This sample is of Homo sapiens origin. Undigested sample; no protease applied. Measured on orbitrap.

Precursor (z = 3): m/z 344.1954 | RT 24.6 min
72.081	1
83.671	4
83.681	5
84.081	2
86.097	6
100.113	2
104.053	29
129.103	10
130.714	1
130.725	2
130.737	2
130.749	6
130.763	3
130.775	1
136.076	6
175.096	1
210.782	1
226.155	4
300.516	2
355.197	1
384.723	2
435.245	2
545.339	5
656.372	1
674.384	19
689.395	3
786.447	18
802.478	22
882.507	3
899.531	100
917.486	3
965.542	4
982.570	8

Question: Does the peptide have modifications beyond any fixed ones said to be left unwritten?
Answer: No reportable modification.

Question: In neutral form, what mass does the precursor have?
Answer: 1029.564 Da, the result of (m/z minus 1.00728) times 3.

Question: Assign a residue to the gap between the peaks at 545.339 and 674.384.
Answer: The gap equals 129.045 and corresponds to glutamate (E), which has a residue mass of 129.043.

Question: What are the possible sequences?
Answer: MPKEKREL
Confidence in the match: 99%

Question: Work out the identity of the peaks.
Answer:
545.339 → y4
674.384 → y5
802.478 → y6
899.531 → y7
300.516 → y7+++
656.372 → y5-H2O
882.507 → y7-NH3
226.155 → internal PK
355.197 → internal PKE
84.081 → immonium K-NH3
86.097 → immonium L/I
104.053 → immonium M